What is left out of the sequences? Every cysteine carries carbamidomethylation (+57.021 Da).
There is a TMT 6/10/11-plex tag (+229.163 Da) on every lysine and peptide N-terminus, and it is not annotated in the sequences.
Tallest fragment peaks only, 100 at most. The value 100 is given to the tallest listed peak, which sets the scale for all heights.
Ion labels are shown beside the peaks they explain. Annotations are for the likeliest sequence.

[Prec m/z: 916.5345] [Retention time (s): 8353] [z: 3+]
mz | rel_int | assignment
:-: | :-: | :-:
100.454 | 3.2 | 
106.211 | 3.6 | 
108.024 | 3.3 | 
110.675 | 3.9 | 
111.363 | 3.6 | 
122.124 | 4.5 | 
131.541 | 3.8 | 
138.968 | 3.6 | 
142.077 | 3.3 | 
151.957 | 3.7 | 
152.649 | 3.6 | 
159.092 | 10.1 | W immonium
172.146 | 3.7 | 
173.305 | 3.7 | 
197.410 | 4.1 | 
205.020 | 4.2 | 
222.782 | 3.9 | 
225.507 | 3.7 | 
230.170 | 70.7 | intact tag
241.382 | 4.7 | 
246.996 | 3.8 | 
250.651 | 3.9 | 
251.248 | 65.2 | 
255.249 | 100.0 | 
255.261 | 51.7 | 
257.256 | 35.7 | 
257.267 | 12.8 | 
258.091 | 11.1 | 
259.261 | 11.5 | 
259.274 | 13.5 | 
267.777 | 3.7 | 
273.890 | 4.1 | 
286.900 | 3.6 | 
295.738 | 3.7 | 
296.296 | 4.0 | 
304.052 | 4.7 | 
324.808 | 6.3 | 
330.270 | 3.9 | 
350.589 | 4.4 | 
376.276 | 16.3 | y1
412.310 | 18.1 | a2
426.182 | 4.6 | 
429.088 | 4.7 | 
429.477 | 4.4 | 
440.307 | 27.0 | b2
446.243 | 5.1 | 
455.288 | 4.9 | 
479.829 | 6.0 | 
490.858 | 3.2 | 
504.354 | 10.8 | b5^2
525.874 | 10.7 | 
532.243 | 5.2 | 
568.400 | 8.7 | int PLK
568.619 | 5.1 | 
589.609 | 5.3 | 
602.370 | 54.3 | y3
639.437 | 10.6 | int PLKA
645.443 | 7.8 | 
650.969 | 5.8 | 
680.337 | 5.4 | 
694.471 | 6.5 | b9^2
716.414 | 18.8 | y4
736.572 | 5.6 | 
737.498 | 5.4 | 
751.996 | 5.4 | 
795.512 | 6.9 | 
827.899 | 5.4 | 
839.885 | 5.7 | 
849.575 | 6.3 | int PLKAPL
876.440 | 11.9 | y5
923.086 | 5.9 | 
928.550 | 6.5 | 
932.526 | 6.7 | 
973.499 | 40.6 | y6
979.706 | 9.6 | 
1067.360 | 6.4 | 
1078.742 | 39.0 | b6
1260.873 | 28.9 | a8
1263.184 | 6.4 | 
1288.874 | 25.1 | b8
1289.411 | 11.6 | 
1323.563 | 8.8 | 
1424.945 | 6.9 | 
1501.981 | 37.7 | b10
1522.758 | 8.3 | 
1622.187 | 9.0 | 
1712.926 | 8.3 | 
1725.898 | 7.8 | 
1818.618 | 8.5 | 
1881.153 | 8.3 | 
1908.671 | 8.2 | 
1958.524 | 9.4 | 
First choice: PLPLKAPLVNSWPCNPEK - 99%
Elemental formula: C119[13C]12H210N27[15N]3O31S
Precursor mass error: +0.1 ppm
Matched intensity: 40%
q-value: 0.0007
Source protein: phosphoenolpyruvate carboxykinase (GTP) (A0A3Q2FEZ2)
Species: Cyprinodon variegatus
Residues whose order the peaks leave open: P1-L2, P3-K5, P7-L8, S11-W12, P16-E17

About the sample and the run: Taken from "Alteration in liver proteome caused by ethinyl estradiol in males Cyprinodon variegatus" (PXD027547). organism=Cyprinodon variegatus. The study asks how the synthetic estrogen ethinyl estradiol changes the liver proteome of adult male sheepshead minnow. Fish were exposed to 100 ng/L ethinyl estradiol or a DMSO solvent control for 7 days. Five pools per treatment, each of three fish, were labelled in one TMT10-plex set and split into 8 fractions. Proteins were subjected to digestion with trypsin. The instrument was LTQ Orbitrap Elite.